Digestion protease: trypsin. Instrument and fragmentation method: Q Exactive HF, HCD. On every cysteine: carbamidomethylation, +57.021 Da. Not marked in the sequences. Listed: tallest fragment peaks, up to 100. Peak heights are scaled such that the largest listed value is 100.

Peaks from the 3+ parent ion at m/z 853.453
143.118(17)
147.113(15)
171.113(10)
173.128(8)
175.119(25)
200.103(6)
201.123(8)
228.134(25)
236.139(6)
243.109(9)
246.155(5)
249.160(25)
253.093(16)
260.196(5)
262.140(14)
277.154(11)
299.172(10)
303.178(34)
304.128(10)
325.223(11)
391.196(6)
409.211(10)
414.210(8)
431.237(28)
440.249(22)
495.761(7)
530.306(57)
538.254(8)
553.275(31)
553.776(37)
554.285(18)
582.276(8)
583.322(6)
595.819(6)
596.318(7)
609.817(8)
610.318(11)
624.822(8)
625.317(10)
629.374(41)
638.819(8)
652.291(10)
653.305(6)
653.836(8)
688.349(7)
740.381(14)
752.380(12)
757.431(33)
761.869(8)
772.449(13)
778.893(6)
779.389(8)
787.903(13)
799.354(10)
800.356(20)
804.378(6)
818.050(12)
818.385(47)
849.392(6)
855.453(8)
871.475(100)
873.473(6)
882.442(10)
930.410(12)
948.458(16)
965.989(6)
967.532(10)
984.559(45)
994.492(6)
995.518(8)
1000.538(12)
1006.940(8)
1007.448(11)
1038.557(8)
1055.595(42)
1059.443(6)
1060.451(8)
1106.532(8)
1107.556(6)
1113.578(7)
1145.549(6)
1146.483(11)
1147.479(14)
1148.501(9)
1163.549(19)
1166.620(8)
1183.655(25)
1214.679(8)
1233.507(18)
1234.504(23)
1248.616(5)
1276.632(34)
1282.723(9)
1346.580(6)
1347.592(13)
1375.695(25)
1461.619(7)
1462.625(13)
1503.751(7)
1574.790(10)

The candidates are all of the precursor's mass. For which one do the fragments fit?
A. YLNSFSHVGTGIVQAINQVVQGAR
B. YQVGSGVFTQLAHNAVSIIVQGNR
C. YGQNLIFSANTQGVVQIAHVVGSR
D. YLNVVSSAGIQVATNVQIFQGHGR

The answer is A. Per candidate, the matched b and y ions number 28 for A, 2 for B, 2 for C and 4 for D.

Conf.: 99%
Ion assignments: 871.475 y8; 530.306 y5; 984.559 y9; 1055.595 y10; 629.374 y6; 303.178 y3; 1276.632 b12; 757.431 y7; 431.237 y4; 249.160 a2; 1183.655 y11; 228.134 LN internal; 1375.695 b13; 175.119 y1; 1163.549 b11; 143.118 GI-CO internal; 948.458 b8; 787.903 b15^2; 752.380 b14^2; 277.154 b2; 171.113 GI internal; 1574.790 b15; 299.172 VQA internal; 967.532 y19^2; 243.109 NQ internal; 1282.723 y12; 414.210 y4-NH3; 1166.620 y11-NH3; 779.389 b15-NH3^2; 582.276 b11^2; 638.819 b12^2; 1106.532 b10; 688.349 b13^2; 1503.751 b14; 391.196 b3; 200.103 QA internal; 778.893 b15-H2O^2; 1145.549 b11-H2O; 849.392 b7; 246.155 y2